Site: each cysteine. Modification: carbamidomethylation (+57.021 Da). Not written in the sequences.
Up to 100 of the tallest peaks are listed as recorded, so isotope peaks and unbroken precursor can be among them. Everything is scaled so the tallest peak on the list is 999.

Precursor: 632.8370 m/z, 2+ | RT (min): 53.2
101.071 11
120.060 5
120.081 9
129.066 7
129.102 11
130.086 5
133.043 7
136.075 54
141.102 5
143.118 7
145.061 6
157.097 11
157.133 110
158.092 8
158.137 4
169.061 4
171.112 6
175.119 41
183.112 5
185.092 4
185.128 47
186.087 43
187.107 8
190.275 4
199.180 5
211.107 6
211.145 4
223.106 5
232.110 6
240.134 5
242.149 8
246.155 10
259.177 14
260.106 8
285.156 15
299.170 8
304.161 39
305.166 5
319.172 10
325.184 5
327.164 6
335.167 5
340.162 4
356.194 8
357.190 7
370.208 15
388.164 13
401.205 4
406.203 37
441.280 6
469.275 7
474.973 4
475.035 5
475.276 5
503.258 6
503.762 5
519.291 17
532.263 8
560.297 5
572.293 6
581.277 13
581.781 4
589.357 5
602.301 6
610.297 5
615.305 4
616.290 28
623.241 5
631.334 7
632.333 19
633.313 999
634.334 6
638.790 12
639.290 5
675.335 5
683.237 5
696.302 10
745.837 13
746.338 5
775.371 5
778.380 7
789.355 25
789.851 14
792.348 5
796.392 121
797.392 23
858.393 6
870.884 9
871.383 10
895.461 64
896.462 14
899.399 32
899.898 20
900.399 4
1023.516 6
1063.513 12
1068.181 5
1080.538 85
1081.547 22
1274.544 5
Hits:
1) AIGQVYNISGSR (prob. 99%)
Mods: none
Formula: C54H89N17O18
Theoretical neutral mass: 1263.6571 Da
Explained intensity: 35%
Bond coverage: 8 of 11
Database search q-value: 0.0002
Protein match: NAD-dependent epimerase/dehydratase domain-containing protein (AXG93_3822s1230, A0A176WJZ0)
Position in protein: 304-315
Measured neutral mass: 1263.659 Da
Order taken from the database: A1-I2, Y6-N7, G10-S11
Peak annotations: immonium Q 101.071; immonium Y 136.075; int IG-CO 143.118; int SG 145.061; a2 157.133; y1-NH3 158.092; a2 isotope 158.137; int IG 171.112; y1 175.119; b2 185.128; int GQ 186.087; b3 242.149; int GQV 285.156; int IGQ 299.170; y3 319.172; b4 370.208; y4 406.203; a5 441.280; b5 469.275; y9-H2O²⁺ 503.258; y9-H2O²⁺ isotope 503.762; y5 519.291; y10-NH3²⁺ 532.263; y7-H2O 778.380; y7 796.392; y7 isotope 797.392; y8 895.461; y8 isotope 896.462; y9 1023.516; y10-NH3 1063.513; y10 1080.538; y10 isotope 1081.547

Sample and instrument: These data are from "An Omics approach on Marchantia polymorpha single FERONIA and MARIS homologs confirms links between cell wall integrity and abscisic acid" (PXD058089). The sample analysed here came from Marchantia polymorpha. Conditions of this sample: run type: fraction series; material: thallus with rhizoids; pooled conditions: Tak-1, Tak-2, Mpfer-1, Mpmri-1; extract: strong cation exchange fractionation; fraction: SCX fraction 6. The peptides come from proteins digested with trypsin. The fragmentation method was HCD, and the measurements were made on Q Exactive Plus.